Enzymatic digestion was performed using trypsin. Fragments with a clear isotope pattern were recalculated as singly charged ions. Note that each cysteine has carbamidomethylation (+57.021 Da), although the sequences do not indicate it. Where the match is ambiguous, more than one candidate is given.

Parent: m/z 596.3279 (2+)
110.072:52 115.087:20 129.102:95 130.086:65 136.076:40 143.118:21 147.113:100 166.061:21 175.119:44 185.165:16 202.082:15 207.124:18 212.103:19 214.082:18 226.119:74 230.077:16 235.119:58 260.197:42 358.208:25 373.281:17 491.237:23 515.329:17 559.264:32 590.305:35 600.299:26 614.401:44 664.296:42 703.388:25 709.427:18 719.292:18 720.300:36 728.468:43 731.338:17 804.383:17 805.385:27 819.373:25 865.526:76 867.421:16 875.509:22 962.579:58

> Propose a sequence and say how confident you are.
NDPHNAAVLLK
Estimated confidence: 0.99

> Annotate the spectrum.
110.072 is Imm-H, 129.102 is y1-H2O, 130.086 is y1-NH3, 147.113 is y1, 202.082 is a2, 230.077 is b2, 260.197 is y2, 373.281 is y3, 491.237 is internal-PHNAA, 590.305 is internal-PHNAAV, 720.300 is b7, 728.468 is y7, 819.373 is b8, 865.526 is y8, 962.579 is y9

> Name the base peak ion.
m/z 147.113 is identified as y1, representing the last residue (K), charge 1+.